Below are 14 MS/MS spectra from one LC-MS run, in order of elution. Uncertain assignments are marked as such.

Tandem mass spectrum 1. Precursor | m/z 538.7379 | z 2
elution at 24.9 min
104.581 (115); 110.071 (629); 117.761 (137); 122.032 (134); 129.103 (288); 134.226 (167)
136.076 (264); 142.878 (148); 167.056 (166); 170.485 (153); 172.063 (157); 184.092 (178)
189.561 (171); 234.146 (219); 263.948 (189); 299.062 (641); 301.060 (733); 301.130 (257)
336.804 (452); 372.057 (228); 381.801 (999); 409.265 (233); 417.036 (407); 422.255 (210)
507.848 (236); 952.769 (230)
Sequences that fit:
1. HYSEYYSK | very low, 25%
Ions assigned: 234.146 y2 | 301.130 b2 | 129.103 y1-H2O | 110.071 immonium H | 136.076 immonium Y

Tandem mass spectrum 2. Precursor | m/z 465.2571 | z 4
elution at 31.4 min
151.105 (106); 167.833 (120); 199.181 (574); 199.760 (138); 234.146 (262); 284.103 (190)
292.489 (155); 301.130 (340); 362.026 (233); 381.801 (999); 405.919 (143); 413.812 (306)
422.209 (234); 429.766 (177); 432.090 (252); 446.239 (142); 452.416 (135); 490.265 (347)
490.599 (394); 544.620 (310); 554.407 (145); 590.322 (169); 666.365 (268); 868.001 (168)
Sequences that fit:
1. LIYHKENEKIENISK | fairly high, 90%
Formula: C83H136N22O26; Order not shown by the fragments: K5-I10, E11-I13, S14-K15
Ions assigned: 234.146 y2 | 590.322 y5 | 666.365 y11++ | 490.265 y12+++ | 544.620 y13+++ | 199.181 a2 | 490.599 y12+++ isotope

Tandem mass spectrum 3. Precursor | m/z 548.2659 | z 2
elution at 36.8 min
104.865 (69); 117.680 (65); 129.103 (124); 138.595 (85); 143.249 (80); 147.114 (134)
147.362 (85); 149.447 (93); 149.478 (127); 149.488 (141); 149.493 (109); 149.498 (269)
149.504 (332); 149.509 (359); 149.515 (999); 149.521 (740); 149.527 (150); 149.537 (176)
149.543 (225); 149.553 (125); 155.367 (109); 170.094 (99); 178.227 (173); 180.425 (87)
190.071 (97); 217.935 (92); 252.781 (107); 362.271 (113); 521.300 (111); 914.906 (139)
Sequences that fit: no confident match

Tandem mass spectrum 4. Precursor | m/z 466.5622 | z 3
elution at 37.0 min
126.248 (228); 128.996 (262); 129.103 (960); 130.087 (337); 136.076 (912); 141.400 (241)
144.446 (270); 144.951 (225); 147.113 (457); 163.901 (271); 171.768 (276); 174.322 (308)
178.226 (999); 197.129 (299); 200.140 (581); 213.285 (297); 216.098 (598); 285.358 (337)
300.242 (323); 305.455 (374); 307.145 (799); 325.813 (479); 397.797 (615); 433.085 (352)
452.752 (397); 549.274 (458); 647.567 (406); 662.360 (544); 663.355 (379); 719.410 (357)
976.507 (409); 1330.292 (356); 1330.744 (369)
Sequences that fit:
1. TNYDNKIELC[Carbamidomethyl]K | high, 98%
Formula: C59H96N16O21S; Order not shown by the fragments: T1-N2, Y3-D4, N5-K6, E8-L9
Ions assigned: 147.113 y1 | 307.145 y2 | 549.274 y4 | 662.360 y5 | 452.752 y7++ | 216.098 b2 | 129.103 y1-H2O | 130.087 y1-NH3 | 136.076 immonium Y

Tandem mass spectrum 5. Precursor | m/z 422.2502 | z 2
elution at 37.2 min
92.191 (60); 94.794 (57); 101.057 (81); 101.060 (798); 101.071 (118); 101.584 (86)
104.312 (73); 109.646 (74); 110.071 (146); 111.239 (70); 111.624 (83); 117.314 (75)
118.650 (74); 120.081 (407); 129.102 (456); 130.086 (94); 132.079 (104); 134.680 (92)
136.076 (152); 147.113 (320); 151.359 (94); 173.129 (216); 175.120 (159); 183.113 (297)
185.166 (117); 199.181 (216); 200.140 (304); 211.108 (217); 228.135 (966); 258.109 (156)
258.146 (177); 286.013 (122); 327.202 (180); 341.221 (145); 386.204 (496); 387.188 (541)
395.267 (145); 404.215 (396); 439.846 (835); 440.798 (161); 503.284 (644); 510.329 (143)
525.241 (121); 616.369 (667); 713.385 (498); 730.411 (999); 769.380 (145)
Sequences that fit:
1. INLVQEK | fairly high, 85%
Formula: C37H66N10O12; Order not shown by the fragments: Q5-E6
Ions assigned: 147.113 y1 | 404.215 y3 | 503.284 y4 | 616.369 y5 | 730.411 y6 | 228.135 b2 | 341.221 b3 | 129.102 y1-H2O | 130.086 y1-NH3 | 258.146 y2-H2O | 386.204 y3-H2O | 387.188 y3-NH3 | 713.385 y6-NH3 | 211.108 b2-NH3 | 200.140 a2 | 258.109 int(QE) | 327.202 int(NLV) | 101.071 immonium Q

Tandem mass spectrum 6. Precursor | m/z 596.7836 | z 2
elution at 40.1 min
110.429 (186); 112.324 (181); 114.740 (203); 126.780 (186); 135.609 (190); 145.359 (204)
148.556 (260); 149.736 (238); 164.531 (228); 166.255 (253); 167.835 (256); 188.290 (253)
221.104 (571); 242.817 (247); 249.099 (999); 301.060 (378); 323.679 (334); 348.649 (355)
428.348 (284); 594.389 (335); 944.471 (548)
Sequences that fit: unknown

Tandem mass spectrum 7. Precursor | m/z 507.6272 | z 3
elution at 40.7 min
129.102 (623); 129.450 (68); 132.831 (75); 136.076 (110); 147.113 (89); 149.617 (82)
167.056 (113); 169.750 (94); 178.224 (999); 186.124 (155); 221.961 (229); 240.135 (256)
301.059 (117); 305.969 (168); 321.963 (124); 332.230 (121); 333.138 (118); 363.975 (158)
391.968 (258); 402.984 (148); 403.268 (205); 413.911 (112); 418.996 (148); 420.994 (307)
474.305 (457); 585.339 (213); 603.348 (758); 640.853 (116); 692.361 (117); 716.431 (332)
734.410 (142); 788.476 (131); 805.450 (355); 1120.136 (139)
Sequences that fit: no reliable match

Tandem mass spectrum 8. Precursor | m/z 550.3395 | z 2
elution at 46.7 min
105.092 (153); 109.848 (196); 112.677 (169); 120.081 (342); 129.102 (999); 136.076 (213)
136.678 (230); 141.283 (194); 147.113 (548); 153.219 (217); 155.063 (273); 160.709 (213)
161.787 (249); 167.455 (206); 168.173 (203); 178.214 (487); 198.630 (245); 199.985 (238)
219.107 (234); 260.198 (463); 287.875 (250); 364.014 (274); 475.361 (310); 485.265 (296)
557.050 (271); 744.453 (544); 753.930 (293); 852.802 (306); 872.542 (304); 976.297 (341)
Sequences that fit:
1. LNKIEIEIK | medium, 65%
2. NIKEIEIIK | very low, 15%
Ions assigned for the leading candidate: 147.113 y1 | 260.198 y2 | 744.453 y6 | 872.542 y7 | 129.102 y1-H2O

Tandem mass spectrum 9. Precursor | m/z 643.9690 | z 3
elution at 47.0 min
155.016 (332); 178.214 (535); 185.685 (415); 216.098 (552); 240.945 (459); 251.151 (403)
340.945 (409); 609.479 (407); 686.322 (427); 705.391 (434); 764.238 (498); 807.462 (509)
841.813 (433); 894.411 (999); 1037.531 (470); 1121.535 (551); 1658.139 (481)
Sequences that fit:
1. NTSTEYINLGSYSHTSR | low, 60%
Ions assigned: 894.411 y8 | 1121.535 y10 | 216.098 b2

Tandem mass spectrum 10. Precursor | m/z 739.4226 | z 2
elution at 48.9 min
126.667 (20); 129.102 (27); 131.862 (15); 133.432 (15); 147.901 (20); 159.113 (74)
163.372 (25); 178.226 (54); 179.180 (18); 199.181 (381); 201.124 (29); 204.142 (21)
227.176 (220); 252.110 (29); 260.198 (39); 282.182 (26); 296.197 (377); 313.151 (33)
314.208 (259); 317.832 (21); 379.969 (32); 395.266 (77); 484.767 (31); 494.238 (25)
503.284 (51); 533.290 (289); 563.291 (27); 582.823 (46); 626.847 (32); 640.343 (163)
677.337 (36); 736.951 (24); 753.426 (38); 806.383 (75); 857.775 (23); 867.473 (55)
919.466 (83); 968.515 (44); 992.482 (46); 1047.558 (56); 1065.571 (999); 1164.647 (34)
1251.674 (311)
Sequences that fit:
1. IISVPTNIHNEIK | high, 99%
Formula: C66H112N18O20; Order not shown by the fragments: N10-E11, I12-K13
Ions assigned: 260.198 y2 | 503.284 y4 | 640.343 y5 | 753.426 y6 | 867.473 y7 | 968.515 y8 | 484.767 y8++ | 1065.571 y9 | 533.290 y9++ | 1164.647 y10 | 582.823 y10++ | 1251.674 y11 | 227.176 b2 | 314.208 b3 | 129.102 y1-H2O | 1047.558 y9-H2O | 296.197 b3-H2O | 395.266 b4-H2O | 199.181 a2 | 201.124 int(IS) | 252.110 int(HN) | 313.151 int(PTN) | 494.238 int(IHNE) | 563.291 int(PTNIH) | 677.337 int(PTNIHN)

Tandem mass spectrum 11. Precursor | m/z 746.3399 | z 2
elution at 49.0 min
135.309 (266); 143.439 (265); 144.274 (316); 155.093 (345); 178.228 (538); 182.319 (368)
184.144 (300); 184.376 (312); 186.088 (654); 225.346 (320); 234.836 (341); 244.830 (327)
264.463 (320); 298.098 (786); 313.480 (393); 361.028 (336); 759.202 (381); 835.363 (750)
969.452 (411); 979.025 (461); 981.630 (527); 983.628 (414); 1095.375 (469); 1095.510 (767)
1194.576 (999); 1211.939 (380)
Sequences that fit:
1. HC[Carbamidomethyl]VFILGEDGC[Carbamidomethyl]GK | fairly high, 90%
Formula: C63H98N18O20S2; Order not shown by the fragments: H1-C2, F4-I5, L6-K13
Ions assigned: 835.363 y8 | 1095.510 y10 | 1194.576 y11 | 298.098 b2

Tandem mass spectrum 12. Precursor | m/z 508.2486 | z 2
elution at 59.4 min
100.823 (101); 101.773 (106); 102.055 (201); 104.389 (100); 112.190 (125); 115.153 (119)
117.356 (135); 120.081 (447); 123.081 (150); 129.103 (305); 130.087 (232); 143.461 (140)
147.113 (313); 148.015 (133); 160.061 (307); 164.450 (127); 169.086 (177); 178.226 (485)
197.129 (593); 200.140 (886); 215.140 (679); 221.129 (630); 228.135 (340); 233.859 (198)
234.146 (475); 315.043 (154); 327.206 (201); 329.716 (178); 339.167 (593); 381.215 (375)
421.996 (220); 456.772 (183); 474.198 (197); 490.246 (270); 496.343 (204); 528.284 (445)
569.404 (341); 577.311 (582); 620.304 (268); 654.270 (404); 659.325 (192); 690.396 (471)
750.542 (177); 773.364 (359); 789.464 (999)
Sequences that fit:
1. EINMFFSK | high, 99%
Formula: C47H70N10O13S; Order not shown by the fragments: E1-I2
Ions assigned: 147.113 y1 | 234.146 y2 | 381.215 y3 | 528.284 y4 | 659.325 y5 | 773.364 y6 | 129.103 y1-H2O | 130.087 y1-NH3 | 339.167 b3-H2O | 102.055 a1 | 215.140 a2 | 120.081 immonium F
Another precursor seems to contribute: NIVLSAFPR (2+), giving 228.135 b2 | 327.206 b3 | 577.311 y5 | 690.396 y6 | 789.464 y7

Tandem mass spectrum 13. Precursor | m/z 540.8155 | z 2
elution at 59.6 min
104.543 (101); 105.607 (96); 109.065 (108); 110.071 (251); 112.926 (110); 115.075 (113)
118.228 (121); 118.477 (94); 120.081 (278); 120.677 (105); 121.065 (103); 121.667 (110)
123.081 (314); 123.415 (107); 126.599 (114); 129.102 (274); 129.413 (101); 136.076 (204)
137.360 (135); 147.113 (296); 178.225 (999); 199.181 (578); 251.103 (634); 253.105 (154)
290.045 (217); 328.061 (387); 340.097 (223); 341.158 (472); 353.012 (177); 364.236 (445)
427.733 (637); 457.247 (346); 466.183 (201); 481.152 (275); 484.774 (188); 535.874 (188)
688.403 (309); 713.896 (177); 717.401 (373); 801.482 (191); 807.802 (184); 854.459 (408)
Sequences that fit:
1. IIHFIYFK | low, 40%
Ions assigned: 147.113 y1 | 457.247 y3 | 717.401 y5 | 854.459 y6 | 427.733 y6++ | 364.236 b3 | 129.102 y1-H2O | 199.181 a2 | 110.071 immonium H | 120.081 immonium F | 136.076 immonium Y

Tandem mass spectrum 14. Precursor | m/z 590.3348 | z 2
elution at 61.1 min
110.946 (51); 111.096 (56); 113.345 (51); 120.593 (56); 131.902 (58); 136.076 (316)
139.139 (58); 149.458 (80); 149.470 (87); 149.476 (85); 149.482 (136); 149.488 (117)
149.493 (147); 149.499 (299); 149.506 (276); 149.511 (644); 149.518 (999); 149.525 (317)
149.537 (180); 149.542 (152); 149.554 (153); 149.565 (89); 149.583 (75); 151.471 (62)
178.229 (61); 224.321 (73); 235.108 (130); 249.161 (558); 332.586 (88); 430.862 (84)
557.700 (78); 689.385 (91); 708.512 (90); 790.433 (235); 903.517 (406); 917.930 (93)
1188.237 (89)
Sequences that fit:
1. YILTDLNLSK | fairly high, 85%
Formula: C54H90N12O17; Order not shown by the fragments: Y1-I2, D5-K10
Ions assigned: 689.385 y6 | 790.433 y7 | 903.517 y8 | 249.161 a2 | 136.076 immonium Y

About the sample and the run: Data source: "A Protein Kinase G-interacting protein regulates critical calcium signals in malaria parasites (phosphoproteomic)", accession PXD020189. The sample material stems from Plasmodium berghei ANKA. The study examines how the cGMP-dependent protein kinase PKG controls calcium signals in malaria parasites through its partner protein ICM1. Phosphoproteomic analysis in Plasmodium berghei gametocytes maps a densely phosphorylated ICM1 region whose phosphorylation depends on PKG activity. Proteins separated by SDS-PAGE, 180-220 kDa band excised, in-gel trypsin digestion, TiO2 then Fe-NTA phosphopeptide enrichment; nanoLC C18 90 min gradient, Orbitrap Fusion Lumos DDA with HCD. Sample details: strain: ANKA. Proteins were cut into peptides with trypsin. Instrument for these spectra: Orbitrap Fusion Lumos.